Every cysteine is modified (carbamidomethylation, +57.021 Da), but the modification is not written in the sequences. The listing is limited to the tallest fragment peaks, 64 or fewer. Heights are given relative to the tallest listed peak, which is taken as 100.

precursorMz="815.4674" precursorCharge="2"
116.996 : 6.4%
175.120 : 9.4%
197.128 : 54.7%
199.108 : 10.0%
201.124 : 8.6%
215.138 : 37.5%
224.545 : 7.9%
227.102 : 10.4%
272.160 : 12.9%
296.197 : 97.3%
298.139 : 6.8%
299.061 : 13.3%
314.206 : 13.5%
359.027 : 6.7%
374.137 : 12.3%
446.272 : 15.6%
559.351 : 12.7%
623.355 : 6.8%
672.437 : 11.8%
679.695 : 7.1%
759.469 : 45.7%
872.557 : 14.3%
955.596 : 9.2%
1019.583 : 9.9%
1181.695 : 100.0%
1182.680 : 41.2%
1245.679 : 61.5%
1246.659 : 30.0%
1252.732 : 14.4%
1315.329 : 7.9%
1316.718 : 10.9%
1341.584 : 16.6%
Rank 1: LTVAPEM[Oxidation]LSLLSALR, near certain, 99%
Modified residues: oxidation on M7
Chemical formula: C72H128N18O22S
Calculated monoisotopic mass: 1628.9171 Da
Share of listed intensity explained: 64%
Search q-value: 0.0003
Protein match: Phosphomannomutase (SMACR_00611, A0A8S8ZKK7)
Protein positions: 32-46
Organism: Sordaria macrospora
Measured neutral mass: 1628.920 Da
Peak identities:
116.996 : 6.4% (none)
175.120 : 9.4% (y1)
197.128 : 54.7% (b2-H2O)
199.108 : 10.0% (PE-CO internal)
201.124 : 8.6% (TV internal)
215.138 : 37.5% (b2)
224.545 : 7.9% (none)
227.102 : 10.4% (PE internal)
272.160 : 12.9% (TVA internal)
296.197 : 97.3% (b3-H2O)
298.139 : 6.8% (APE internal)
299.061 : 13.3% (none)
314.206 : 13.5% (b3)
359.027 : 6.7% (none)
374.137 : 12.3% (PEM[Oxidation] internal)
446.272 : 15.6% (y4)
559.351 : 12.7% (y5)
623.355 : 6.8% (y11(2+))
672.437 : 11.8% (y6)
679.695 : 7.1% (none)
759.469 : 45.7% (y7)
872.557 : 14.3% (y8)
955.596 : 9.2% (none)
1019.583 : 9.9% (y9)
1181.695 : 100.0% (none)
1182.680 : 41.2% (none)
1245.679 : 61.5% (y11)
1246.659 : 30.0% (none)
1252.732 : 14.4% (none)
1315.329 : 7.9% (none)
1316.718 : 10.9% (y12)
1341.584 : 16.6% (none)

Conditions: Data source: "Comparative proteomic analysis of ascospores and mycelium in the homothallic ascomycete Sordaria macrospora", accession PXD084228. The material is from Sordaria macrospora. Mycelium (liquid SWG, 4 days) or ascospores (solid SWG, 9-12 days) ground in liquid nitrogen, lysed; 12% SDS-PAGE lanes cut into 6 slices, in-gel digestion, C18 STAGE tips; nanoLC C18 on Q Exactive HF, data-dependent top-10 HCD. Sample details: genotype: wild type; medium: SWG medium. Proteolysis was carried out with trypsin. Recorded with HCD fragmentation (instrument: Q Exactive HF).